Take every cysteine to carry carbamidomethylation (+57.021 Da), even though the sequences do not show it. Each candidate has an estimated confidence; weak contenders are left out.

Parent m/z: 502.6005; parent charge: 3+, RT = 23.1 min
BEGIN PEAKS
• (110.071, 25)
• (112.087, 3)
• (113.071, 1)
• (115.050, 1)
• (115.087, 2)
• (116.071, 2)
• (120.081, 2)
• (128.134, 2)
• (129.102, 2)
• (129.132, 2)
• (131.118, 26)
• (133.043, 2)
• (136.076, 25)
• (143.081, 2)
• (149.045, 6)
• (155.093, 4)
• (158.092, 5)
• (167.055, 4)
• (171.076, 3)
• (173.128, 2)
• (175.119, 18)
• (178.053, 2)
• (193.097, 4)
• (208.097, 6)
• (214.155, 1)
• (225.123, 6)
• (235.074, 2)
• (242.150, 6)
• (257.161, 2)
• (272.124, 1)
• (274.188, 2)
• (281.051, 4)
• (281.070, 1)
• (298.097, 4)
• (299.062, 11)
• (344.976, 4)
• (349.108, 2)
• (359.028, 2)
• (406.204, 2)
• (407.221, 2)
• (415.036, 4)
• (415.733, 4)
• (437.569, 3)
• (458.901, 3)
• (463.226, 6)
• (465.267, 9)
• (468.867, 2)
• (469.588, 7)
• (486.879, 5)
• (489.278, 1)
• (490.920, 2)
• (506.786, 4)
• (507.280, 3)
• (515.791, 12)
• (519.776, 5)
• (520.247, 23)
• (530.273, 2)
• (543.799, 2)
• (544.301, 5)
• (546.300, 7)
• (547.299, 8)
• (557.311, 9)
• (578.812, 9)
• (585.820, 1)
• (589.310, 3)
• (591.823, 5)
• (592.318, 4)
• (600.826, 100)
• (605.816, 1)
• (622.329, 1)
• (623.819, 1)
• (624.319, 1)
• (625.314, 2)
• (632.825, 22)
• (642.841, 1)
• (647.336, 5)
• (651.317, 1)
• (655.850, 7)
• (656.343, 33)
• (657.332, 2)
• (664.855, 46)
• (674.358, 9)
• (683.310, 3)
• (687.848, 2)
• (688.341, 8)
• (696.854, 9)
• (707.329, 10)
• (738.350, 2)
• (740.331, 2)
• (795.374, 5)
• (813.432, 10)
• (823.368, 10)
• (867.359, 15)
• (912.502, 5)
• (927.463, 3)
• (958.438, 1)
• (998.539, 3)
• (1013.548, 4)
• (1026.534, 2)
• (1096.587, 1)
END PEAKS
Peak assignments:
y1 175.12
y2 274.19
y4 489.28
y5 546.30
y6 674.36
y7(2+) 415.73
y8(2+) 465.27
y9(2+) 515.79
y10(2+) 589.31
y11(2+) 632.83
y12(2+) 696.85
b2 242.15
y1-NH3 158.09
y2-NH3 257.16
y6-H2O 656.34
y6-NH3 657.33
y7-NH3 813.43
y7-NH3(2+) 407.22
y8-NH3 912.50
y9-NH3 1013.55
y9-H2O(2+) 506.79
y9-NH3(2+) 507.28
y10-CH4SO(2+) 557.31
y11-CH4SO(2+) 600.83
y11-H2O(2+) 623.82
y12-CH4SO(2+) 664.86
y12-H2O(2+) 687.85
y12-NH3(2+) 688.34
b2-NH3 225.12
a2 214.16
imm R-NH3 112.09
y11-H2O(2+) 13C 624.32
Possible sequences:
- LQSM[Oxidation]TVRQGSQVR [99%]
Mods: oxidation on M4
Elemental formula: C60H108N22O21S
Intensity explained: 51%
Cleavages seen: 11 of 12
Observed mass: 1504.780 Da
Order not shown by the fragments: S10-Q11

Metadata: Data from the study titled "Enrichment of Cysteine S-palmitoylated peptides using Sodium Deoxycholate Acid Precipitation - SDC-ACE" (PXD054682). The study's record names Acyrthosiphon pisum and Mus musculus. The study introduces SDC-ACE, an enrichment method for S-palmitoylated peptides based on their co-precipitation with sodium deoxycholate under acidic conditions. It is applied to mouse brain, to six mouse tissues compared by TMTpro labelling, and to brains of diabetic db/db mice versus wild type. Sample details: material: tissue membrane protein fraction (pooled TMT mix of six tissues); tmt channels: kidney, heart, brain, liver, brown adipose tissue, white adipose tissue (2 replicates each), tissue mixture; extract: SDC-ACE enriched de-palmitoylated peptides; method: TMTpro labelling, high pH RP fractionation, Orbitrap Exploris 480, HCD; fraction: high pH fraction 03. enzyme=trypsin. Frag. method: HCD.